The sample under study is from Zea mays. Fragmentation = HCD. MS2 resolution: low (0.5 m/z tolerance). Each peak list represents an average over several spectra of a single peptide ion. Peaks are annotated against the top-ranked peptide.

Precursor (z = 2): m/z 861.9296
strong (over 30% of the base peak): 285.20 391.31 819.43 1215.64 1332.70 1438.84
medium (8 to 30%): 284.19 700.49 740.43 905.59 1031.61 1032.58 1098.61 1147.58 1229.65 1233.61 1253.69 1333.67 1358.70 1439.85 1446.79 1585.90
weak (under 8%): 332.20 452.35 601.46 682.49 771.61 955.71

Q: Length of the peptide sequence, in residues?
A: 15 residues.

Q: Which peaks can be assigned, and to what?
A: 391.31 y3+ +IMK | 1253.69 y11+ | 1438.84 y13+ +GQ | 1585.90 y14+ +F | 285.20 b2+ +HF | 819.43 b7+ | 1031.61 b9+ +IV | 1233.61 b11+ +DS | 1332.70 b12+ +V | 682.49 y12-H2O++ | 452.35 b4-H2O+ | 1215.64 b11-H2O+ | 1032.58 b9+ isotope | 1333.67 b12+ isotope | 1439.85 y13+ isotope

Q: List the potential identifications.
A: HFGQYGEIVDSVIMK
Conf.: 99%
Next best: none found

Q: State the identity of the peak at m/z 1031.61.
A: m/z 1031.61 = b9+; the first 9 residues (HFGQYGEIV), charge 1+.

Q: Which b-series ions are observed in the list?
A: b2, b7, b9, b11 and b12.